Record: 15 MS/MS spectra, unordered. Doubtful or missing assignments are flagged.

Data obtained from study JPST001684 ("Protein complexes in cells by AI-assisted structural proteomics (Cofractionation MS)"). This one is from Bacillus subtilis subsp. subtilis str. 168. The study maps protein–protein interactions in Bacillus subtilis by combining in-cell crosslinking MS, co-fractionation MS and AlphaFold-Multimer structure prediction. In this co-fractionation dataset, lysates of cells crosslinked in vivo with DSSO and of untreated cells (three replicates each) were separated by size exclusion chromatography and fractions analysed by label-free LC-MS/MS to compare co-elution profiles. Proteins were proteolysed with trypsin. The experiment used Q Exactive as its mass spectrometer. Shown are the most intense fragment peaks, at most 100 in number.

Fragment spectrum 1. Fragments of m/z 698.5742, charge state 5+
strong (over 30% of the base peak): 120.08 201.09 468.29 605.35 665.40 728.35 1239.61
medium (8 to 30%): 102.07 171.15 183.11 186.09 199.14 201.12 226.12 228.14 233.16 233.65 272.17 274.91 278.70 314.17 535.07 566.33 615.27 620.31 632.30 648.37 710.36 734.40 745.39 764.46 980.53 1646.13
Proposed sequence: IFENAGIPAGLLNVVVTDIAEIGDSFVEHPVPR, good, 90%
Calculated monoisotopic mass: 3487.8351 Da
Share of listed intensity explained: 78%
Measured neutral mass: 3487.835 Da
Residues whose order the peaks leave open: I1-G6, P8-I22, G23-S25, F26-V27, P30-V31, P32-R33
Interpreted peaks: 468.29 [y4]; 728.35 [b7-NH3]; 120.08 [imm. F]; 1239.61 [y11]; 201.09 [int(AE)]; 605.35 [y5]; 272.17 [y2]; 734.40 [y6]; 199.14 [int(VV)]; 233.16 [a2]; 171.15 [int(VV-CO)]; 615.27 [b6-NH3]; 745.39 [b7]; 566.33 [int(PAGLLN)]; 226.12 [int(PAG)]; 620.31 [y11^2+]; 632.30 [b6]; 980.53 [y8]; 201.12 [int(VT)]; 228.14 [int(LN)]; 314.17 [int(IAE)]; 183.11 [int(VT-H2O)]; 186.09 [int(NA)]

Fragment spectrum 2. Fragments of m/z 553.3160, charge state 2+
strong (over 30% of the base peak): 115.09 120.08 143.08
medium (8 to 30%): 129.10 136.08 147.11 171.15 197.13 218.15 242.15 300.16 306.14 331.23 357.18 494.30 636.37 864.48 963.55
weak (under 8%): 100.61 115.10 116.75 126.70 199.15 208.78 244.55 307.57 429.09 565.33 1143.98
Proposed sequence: GAIVGVYDLAK, good, 90%
Calculated monoisotopic mass: 1104.6179 Da
Share of listed intensity explained: 21%
Measured neutral mass: 1104.617 Da
Residues whose order the peaks leave open: G1-I3, V4-D8
Interpreted peaks: 864.48 [y8]; 218.15 [y2]; 136.08 [imm. Y]; 242.15 [b3]; 331.23 [y3]; 147.11 [y1]; 129.10 [y1-H2O]

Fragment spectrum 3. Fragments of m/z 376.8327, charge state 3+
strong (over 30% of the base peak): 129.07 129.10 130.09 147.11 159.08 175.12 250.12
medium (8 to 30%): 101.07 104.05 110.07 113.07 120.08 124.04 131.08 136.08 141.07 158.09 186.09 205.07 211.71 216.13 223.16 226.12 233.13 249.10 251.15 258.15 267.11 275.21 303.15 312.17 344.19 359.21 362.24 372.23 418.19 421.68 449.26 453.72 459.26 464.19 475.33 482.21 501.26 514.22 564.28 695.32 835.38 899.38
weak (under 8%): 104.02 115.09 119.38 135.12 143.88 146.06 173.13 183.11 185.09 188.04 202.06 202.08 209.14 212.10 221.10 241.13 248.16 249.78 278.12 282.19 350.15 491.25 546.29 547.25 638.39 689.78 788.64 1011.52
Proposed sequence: TGAGM[+15.9949]MDC[+71.0371]KK, good, 85%
Measured neutral mass: 1127.476 Da
Interpreted peaks: 129.10 [y1-H2O]; 147.11 [y1]; 159.08 [b2]; 130.09 [y1-NH3]; 131.08 [a2]; 564.28 [y4]; 899.38 [y7]; 449.26 [y3]; 695.32 [y5]; 104.05 [imm. M]; 141.07 [b2-H2O]; 275.21 [y2]; 835.38 [y7-CH4SO]; 186.09 [int(GAG)]; 514.22 [y9^2+]; 421.68 [y6^2+]; 547.25 [y4-NH3]; 212.10 [b3-H2O]

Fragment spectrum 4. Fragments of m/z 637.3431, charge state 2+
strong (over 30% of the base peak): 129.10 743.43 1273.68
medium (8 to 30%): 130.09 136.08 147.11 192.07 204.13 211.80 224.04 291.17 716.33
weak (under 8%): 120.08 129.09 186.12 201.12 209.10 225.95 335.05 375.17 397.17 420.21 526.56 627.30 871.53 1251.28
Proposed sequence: (-17.03)-QAGYKPIIESGK, firm, 99%
Calculated monoisotopic mass: 1272.6714 Da
Share of listed intensity explained: 74%
Measured neutral mass: 1272.672 Da
Residues whose order the peaks leave open: Q1-Y4, P6-I8
Interpreted peaks: 129.10 [y1-H2O]; 743.43 [y7]; 1273.68 [precursor]; 136.08 [imm. Y]; 291.17 [y3]; 204.13 [y2]; 147.11 [y1]; 130.09 [y1-NH3]; 420.21 [y4]; 871.53 [y8]; 186.12 [y2-H2O]

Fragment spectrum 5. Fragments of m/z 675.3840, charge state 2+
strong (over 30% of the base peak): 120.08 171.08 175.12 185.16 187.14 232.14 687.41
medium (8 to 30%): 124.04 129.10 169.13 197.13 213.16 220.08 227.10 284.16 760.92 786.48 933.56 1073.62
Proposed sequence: VIGM(+15.99)FVNTLALR, good, 85%
Calculated monoisotopic mass: 1348.7537 Da
Share of listed intensity explained: 43%
Measured neutral mass: 1348.753 Da
Residues whose order the peaks leave open: V1-I2, G3-M4, N7-L11
Interpreted peaks: 185.16 [a2]; 120.08 [imm. F]; 687.41 [y6]; 175.12 [y1]; 786.48 [y7]; 933.56 [y8]; 213.16 [b2]

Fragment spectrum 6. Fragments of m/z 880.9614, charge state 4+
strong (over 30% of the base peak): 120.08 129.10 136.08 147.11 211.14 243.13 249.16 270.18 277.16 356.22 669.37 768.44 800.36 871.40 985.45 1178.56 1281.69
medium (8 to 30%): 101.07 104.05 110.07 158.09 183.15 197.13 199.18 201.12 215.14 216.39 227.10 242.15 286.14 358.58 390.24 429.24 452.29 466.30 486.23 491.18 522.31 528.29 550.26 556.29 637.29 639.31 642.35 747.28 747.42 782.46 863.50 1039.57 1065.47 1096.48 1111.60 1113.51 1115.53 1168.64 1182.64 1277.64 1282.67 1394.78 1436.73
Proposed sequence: LEIINGLKEDGVLIYIGDEPLLQNAYSC[+71.0371]QTK, good, 90%
Measured neutral mass: 3519.816 Da
Interpreted peaks: 136.08 [imm. Y]; 243.13 [b2]; 985.45 [y8]; 800.36 [y6]; 147.11 [y1]; 356.22 [b3]; 129.10 [y1-H2O]; 1281.69 [b12]; 270.18 [int(GVL)]; 871.40 [y7]; 637.29 [y5]; 215.14 [a2]; 1436.73 [y12]; 1113.51 [y9]; 1096.48 [y9-NH3]; 550.26 [y4]; 452.29 [int(PLLQ)]; 101.07 [imm. Q]; 1182.64 [b11]; 286.14 [int(IGD)]; 1394.78 [b13]

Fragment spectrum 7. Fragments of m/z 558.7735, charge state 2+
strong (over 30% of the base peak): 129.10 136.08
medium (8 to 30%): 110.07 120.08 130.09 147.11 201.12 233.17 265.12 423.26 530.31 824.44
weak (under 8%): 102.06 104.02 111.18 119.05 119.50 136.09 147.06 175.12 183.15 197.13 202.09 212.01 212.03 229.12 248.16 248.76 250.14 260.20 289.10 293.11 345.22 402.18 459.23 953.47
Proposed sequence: YEC[+71.0371]NIYLK, good, 90%
Measured neutral mass: 1115.532 Da
Interpreted peaks: 136.08 [imm. Y]; 129.10 [y1-H2O]; 147.11 [y1]; 265.12 [a2]; 824.44 [y6]; 130.09 [y1-NH3]; 423.26 [y3]; 953.47 [y7]; 102.06 [imm. E]; 260.20 [y2]; 293.11 [b2]; 289.10 [int(C[+71.0371]N)]

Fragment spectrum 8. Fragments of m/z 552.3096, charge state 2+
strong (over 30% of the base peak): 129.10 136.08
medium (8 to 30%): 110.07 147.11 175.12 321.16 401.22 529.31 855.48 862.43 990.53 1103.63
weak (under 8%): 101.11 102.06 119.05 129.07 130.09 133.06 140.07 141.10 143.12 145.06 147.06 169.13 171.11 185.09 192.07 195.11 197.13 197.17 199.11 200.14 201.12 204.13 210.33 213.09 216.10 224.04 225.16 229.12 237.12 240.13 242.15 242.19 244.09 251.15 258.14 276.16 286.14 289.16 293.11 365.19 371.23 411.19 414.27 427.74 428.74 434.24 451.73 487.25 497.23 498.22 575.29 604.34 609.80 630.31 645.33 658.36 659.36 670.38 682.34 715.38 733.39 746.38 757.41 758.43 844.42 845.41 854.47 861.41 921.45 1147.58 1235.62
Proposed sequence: LKEEGLLC[+71.0371]K, good, 90%
Measured neutral mass: 1102.605 Da
Interpreted peaks: 129.10 [y1-H2O]; 862.43 [y7]; 321.16 [y2]; 990.53 [y8]; 147.11 [y1]; 130.09 [y1-NH3]; 242.19 [b2]; 733.39 [y6]; 434.24 [y3]; 604.34 [y5]; 844.42 [y7-H2O]; 371.23 [b3]; 487.25 [y8-NH3^2+]; 102.06 [imm. E]; 670.38 [b6]; 225.16 [b2-NH3]; 101.11 [imm. K]; 715.38 [y6-H2O]; 845.41 [y7-NH3]

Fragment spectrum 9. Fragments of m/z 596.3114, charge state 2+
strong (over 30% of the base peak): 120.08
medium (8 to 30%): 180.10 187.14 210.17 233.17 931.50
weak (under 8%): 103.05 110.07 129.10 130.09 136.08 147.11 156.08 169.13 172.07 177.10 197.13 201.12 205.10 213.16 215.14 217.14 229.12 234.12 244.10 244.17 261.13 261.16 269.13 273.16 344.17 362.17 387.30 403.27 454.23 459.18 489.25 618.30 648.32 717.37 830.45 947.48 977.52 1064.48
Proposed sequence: IM(+15.99)TLVEQWR, good, 90%
Calculated monoisotopic mass: 1190.6118 Da
Share of listed intensity explained: 15%
Measured neutral mass: 1190.608 Da
Residues whose order the peaks leave open: I1-M2, Q7-R9
Interpreted peaks: 931.50 [y7]; 717.37 [y5]; 261.13 [b2]; 618.30 [y4]; 830.45 [y6]; 197.13 [b2-CH4SO]; 344.17 [b3-H2O]; 489.25 [y3]; 362.17 [b3]

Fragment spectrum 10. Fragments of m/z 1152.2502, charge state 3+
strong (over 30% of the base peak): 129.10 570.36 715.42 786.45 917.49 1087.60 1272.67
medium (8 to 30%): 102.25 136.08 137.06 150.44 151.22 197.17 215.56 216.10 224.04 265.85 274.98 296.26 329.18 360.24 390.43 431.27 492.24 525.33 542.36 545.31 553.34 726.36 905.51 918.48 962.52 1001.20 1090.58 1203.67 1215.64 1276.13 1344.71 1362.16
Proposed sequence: KITNLYTAGQINGTSGYEEAAGQGIMAGINAGRK, good, 90%
Calculated monoisotopic mass: 3453.7311 Da
Share of listed intensity explained: 75%
Measured neutral mass: 3453.729 Da
Residues whose order the peaks leave open: K1-L5, Y6-A8, N12-A21, G24-I25, G28-I29, G32-K34
Interpreted peaks: 129.10 [y1-H2O]; 1272.67 [y13]; 1087.60 [y11]; 786.45 [y8]; 917.49 [y9]; 570.36 [b5]; 715.42 [y7]; 329.18 [int(ITN)]; 545.31 [y5]; 136.08 [imm. Y]; 492.24 [int(TNLY)]; 1215.64 [y12]; 1203.67 [b11]; 431.27 [y4]; 905.51 [b8]; 360.24 [y3]; 1090.58 [b10]; 553.34 [b5-NH3]; 1362.16 [b27-NH3^2+]; 542.36 [a5]; 962.52 [b9]

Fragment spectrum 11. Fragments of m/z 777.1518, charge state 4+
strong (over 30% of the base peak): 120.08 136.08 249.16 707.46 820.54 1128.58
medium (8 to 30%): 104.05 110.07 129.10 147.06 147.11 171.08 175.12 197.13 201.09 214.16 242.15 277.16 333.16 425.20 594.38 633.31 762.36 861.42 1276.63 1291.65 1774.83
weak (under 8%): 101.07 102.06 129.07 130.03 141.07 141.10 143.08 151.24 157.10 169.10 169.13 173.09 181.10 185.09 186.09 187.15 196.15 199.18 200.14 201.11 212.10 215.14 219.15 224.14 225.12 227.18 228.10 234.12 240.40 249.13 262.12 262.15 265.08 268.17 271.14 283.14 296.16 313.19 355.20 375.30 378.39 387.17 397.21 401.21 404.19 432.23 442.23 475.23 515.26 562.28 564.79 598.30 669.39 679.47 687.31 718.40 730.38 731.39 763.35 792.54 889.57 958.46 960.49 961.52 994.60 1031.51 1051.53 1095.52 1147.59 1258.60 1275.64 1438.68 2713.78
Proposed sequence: QRPVLLIC[+71.0371]TSGTAAANFYPAVVEAHYSR, good, 90%
Measured neutral mass: 3104.578 Da
Interpreted peaks: 1128.58 [y10]; 136.08 [imm. Y]; 820.54 [b7]; 707.46 [b6]; 120.08 [imm. F]; 1291.65 [y11]; 861.42 [y7]; 201.09 [int(EA)]; 594.38 [b5]; 197.13 [int(PV)]; 175.12 [y1]; 110.07 [imm. H]; 762.36 [y6]; 333.16 [int(ANF)]; 633.31 [y5]; 102.06 [imm. E]; 169.10 [int(PA)]; 262.15 [y2]; 268.17 [int(PAV)]; 101.07 [a1]; 404.19 [int(AANF)]; 186.09 [int(AN)]; 960.49 [y8]; 994.60 [b8]; 262.12 [int(NF)]; 564.79 [y10^2+]; 143.08 [int(AA)]; 1438.68 [y12]; 199.18 [int(LL-CO)]; 227.18 [int(LL)]; 141.10 [int(PA-CO)]; 173.09 [int(TA)]; 1031.51 [y9]; 169.13 [int(PV-CO)]; 234.12 [int(NF-CO)]; 562.28 [y4]

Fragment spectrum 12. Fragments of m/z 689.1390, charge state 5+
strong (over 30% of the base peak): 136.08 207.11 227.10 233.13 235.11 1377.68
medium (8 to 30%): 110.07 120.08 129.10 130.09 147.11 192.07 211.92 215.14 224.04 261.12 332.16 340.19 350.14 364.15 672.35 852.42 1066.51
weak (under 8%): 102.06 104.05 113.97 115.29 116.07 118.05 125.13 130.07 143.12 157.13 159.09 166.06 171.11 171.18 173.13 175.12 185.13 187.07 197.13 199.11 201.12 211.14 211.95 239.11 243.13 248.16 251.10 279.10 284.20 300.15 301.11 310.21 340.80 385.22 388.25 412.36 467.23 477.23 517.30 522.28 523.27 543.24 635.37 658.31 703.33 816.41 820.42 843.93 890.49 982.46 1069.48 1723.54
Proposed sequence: AYELPELPYAYDALEPHIDKETM(+15.99)TIHHTK, good, 90%
Calculated monoisotopic mass: 3440.6599 Da
Share of listed intensity explained: 46%
Measured neutral mass: 3440.659 Da
Residues whose order the peaks leave open: A1-Y2, P5-E6, P8-Y11, D12-E15, P16-T24
Interpreted peaks: 136.08 [imm. Y]; 207.11 [a2]; 235.11 [b2]; 340.19 [int(ELP)]; 364.15 [b3]; 129.10 [y1-H2O]; 332.16 [int(PYA)]; 110.07 [imm. H]; 350.14 [int(AYD)]; 852.42 [y14^2+]; 147.11 [y1]; 1066.51 [y18^2+]; 130.09 [y1-NH3]; 477.23 [b4]; 816.41 [b7]; 703.33 [b6]; 248.16 [y2]; 102.06 [imm. E]; 300.15 [int(DAL)]; 385.22 [y3]; 104.05 [imm. M]; 843.93 [y14-NH3^2+]; 522.28 [y4]; 635.37 [y5]; 116.07 [y2-NH3^2+]

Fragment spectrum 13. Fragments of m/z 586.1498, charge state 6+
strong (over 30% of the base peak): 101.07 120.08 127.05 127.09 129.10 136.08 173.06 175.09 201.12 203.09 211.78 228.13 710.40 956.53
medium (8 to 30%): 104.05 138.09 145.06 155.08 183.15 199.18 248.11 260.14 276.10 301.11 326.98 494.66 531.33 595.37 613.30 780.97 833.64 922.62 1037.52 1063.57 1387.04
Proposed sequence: VQVEHTITEMITGVDIVQTQILVAQGHSLHSK, tentative, 60%
Measured neutral mass: 3510.855 Da
Interpreted peaks: 101.07 [imm. Q]; 228.13 [b2]; 129.10 [y1-H2O]; 104.05 [imm. M]; 1037.52 [b9]; 1063.57 [y10]

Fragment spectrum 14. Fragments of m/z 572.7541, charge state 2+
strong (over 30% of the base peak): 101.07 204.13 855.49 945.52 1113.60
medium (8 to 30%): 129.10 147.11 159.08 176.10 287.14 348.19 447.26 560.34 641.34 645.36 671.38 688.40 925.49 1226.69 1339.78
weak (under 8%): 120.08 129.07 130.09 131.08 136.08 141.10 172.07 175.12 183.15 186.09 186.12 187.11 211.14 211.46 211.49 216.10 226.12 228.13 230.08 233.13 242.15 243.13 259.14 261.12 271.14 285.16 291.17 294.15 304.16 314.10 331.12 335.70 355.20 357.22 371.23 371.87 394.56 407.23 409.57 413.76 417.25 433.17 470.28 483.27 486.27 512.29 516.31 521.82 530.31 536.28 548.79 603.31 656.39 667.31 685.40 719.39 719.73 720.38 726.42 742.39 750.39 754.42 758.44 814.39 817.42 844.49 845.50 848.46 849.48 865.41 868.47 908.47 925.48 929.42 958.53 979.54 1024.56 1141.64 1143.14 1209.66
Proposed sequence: TNDFMEIM(+15.99)K, good, 90%
Calculated monoisotopic mass: 1143.4940 Da
Share of listed intensity explained: 11%
Measured neutral mass: 1143.494 Da
Residues whose order the peaks leave open: T1-N2
Interpreted peaks: 129.10 [y1-H2O]; 147.11 [y1]; 130.09 [y1-NH3]; 667.31 [y5]; 216.10 [b2]; 120.08 [imm. F]; 865.41 [y7-CH4SO]; 331.12 [b3]; 929.42 [y7]; 314.10 [b3-NH3]; 294.15 [y2]; 536.28 [y4]; 750.39 [y6-CH4SO]; 407.23 [y3]; 814.39 [y6]

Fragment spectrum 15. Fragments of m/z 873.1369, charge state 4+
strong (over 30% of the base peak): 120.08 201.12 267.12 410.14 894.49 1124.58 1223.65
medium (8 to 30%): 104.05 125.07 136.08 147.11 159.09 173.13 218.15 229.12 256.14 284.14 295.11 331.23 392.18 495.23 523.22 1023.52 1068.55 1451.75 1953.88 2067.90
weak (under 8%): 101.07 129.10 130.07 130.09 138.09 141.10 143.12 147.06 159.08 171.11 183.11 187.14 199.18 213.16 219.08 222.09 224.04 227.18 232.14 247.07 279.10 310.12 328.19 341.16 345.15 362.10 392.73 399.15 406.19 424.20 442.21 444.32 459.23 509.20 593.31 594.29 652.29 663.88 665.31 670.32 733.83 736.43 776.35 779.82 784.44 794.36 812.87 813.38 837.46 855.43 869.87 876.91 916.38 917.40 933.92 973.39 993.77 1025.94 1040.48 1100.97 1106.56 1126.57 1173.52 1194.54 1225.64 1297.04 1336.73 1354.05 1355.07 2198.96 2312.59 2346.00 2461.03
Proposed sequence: DIPWGTIDMDFMNSNQSAHGDREYGYINSR, good, 90%
Calculated monoisotopic mass: 3488.5150 Da
Share of listed intensity explained: 30%
Measured neutral mass: 3488.518 Da
Residues whose order the peaks leave open: D1-I2, P3-T6, D8-M9, S17-A18, G20-R30
Interpreted peaks: 201.12 [a2]; 120.08 [imm. F]; 104.05 [imm. M]; 2067.90 [y18]; 1953.88 [y17]; 229.12 [b2]; 136.08 [imm. Y]; 159.09 [imm. W]; 2346.00 [y20]; 2198.96 [y19]; 442.21 [int(PWGT)]; 362.10 [int(DMD)]; 665.31 [y11^2+]; 341.16 [int(PWG)]; 1025.94 [y18-NH3^2+]; 812.87 [y14^2+]; 2461.03 [y21]; 670.32 [b6]; 933.92 [y16^2+]; 1173.52 [y20^2+]; 1354.05 [y23^2+]; 1100.97 [b20-NH3^2+]; 733.83 [y12^2+]; 101.07 [imm. Q]; 345.15 [int(WGT)]; 876.91 [y15^2+]